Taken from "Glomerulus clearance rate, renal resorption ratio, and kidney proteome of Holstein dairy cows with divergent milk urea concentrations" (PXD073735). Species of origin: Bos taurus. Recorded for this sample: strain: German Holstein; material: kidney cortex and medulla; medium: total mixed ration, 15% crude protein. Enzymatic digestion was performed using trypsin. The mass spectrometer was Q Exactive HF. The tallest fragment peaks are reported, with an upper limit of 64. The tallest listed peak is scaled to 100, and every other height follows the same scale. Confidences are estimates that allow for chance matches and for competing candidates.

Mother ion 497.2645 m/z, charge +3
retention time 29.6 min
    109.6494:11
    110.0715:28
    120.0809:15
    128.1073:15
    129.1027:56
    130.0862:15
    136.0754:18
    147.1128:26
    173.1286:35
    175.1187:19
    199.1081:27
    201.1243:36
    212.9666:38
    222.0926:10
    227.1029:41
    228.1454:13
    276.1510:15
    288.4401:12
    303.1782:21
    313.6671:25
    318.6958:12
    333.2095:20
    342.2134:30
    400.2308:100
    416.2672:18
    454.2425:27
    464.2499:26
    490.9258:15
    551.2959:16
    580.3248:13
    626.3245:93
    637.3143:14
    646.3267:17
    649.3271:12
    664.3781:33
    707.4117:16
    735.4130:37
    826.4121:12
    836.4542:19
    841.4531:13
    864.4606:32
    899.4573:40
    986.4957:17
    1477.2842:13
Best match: ARPEPLAEPEPGAR
Certainty: very strong
Mods: none; Precursor mass error: +2.1 ppm; Matched intensity: 47%; Backbone bonds with an ion: 9 of 13; Species: Bos taurus; Measured neutral mass: 1488.772 Da
Explained peaks: {"175.12": "y1", "303.18": "y3", "400.23": "y4", "626.32": "y6", "313.67": "y6^2+", "826.41": "y8", "228.15": "b2", "454.24": "b4", "551.30": "b5", "276.15": "b5^2+", "664.38": "b6", "735.41": "b7", "864.46": "b8", "649.33": "b13-18^2+", "199.11": "internal PE-28", "227.10": "internal PE"}